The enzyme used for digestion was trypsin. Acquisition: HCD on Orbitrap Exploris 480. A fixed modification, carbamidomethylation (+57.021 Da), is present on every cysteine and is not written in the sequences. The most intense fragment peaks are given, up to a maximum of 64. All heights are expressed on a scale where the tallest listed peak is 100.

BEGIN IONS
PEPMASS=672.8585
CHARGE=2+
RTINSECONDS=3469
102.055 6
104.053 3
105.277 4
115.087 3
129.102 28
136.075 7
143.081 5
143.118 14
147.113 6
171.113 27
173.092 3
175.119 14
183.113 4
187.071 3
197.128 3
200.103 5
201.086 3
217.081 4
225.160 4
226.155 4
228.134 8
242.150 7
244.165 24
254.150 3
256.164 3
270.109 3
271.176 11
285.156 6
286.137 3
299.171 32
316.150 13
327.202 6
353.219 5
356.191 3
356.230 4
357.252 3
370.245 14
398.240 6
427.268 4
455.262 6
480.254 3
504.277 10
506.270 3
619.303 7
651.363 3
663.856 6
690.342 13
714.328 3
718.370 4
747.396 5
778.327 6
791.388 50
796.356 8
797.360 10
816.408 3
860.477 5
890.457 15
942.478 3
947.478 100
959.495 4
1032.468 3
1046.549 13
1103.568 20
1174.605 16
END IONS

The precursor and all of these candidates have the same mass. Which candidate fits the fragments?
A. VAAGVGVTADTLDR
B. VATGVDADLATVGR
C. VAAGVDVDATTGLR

It is A, VAAGVGVTADTLDR.

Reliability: 99%
Ions assigned:
m/z 175.119: y1+
m/z 504.277: y4+
m/z 619.303: y5+
m/z 690.342: y6+
m/z 791.388: y7+
m/z 890.457: y8+
m/z 947.478: y9+
m/z 1046.549: y10+
m/z 1103.568: y11+
m/z 1174.605: y12+
m/z 171.113: b2+
m/z 242.150: b3+
m/z 299.171: b4+
m/z 398.240: b5+
m/z 455.262: b6+
m/z 143.118: a2+
m/z 271.176: a4+
m/z 370.245: a5+
m/z 427.268: a6+
m/z 663.856: parent-H2O++
m/z 115.087: int(AA-CO)
m/z 143.081: int(AA)
m/z 173.092: int(TA)
m/z 187.071: int(AD)
m/z 200.103: int(AAG)
m/z 217.081: int(DT)
m/z 228.134: int(AGV)
m/z 256.164: int(VGV)
m/z 285.156: int(AGVG)